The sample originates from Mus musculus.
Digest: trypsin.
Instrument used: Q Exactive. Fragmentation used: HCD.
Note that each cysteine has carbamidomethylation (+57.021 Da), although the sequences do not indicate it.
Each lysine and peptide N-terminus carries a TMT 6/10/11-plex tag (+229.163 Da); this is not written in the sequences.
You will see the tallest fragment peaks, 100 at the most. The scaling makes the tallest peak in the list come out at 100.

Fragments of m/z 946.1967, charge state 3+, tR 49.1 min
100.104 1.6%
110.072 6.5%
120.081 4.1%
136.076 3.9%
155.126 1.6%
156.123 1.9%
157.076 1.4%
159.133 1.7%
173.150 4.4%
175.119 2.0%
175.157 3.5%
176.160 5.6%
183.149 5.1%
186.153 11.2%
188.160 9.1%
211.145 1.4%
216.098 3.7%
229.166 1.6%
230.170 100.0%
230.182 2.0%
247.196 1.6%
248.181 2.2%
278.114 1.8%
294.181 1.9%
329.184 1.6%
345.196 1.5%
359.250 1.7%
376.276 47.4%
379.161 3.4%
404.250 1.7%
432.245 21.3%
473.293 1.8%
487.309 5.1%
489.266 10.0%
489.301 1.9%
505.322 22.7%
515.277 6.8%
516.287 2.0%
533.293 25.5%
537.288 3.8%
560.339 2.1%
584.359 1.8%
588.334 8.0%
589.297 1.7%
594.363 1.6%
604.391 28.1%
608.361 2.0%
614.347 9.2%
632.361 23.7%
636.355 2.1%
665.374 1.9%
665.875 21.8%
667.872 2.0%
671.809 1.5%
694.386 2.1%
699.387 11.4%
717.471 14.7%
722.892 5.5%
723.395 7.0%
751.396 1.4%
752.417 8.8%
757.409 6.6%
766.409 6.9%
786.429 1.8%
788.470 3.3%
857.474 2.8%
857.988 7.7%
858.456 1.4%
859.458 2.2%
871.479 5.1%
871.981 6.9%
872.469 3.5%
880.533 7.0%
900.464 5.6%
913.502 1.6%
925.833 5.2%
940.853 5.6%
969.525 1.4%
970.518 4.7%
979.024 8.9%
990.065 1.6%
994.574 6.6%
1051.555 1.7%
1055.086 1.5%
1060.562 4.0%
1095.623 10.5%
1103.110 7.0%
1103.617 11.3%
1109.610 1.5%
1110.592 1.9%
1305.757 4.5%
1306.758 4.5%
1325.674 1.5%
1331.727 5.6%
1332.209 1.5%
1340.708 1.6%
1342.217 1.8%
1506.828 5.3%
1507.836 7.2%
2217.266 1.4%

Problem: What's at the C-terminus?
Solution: Lysine, written K.

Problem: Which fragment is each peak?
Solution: 136.08 immonium Y, 183.15 int PI-CO, 211.15 int PI, 216.10 int TN, 230.17 cleaved tag, 278.11 int NY, 294.18 y3-NH3^2+, 329.18 int ITN, 359.25 y1-NH3, 376.28 y1, 379.16 int TNY, 404.25 a1, 432.25 b1, 473.29 int KD, 487.31 y2-H2O, 505.32 y2, 515.28 b2-H2O, 533.29 b2, 584.36 int PEK, 589.30 int PITNY, 604.39 y3, 608.36 b6^2+, 614.35 b3-H2O, 632.36 b3, 665.88 b7^2+, 694.39 b8^2+, 699.39 int PEKD, 717.47 y4, 722.89 b9^2+, 723.40 b9^2+ isotope, 757.41 b10-H2O^2+, 766.41 b10^2+, 858.46 b5, 871.48 b12^2+, 871.98 b12^2+ isotope, 880.53 y5, 970.52 b14-NH3^2+, 979.02 b14^2+, 990.07 y14^2+, 994.57 y6, 1051.56 b15-H2O^2+, 1060.56 b15^2+, 1095.62 y7, 1103.11 y16^2+, 1103.62 y16^2+ isotope, 1305.76 y9, 1306.76 y9 isotope, 1506.83 y12, 1507.84 y12 isotope

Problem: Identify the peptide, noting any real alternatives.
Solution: W[+15.9949]TVPEKDGGSPITNYIVEK
Certainty: 90%
Alternatives: -

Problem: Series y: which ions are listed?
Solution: y1, y2, y3, y4, y5, y6, y7, y9, y12, y14 and y16.

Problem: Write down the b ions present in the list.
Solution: b1, b2, b3, b5, b6, b7, b8, b9, b10, b12, b14 and b15.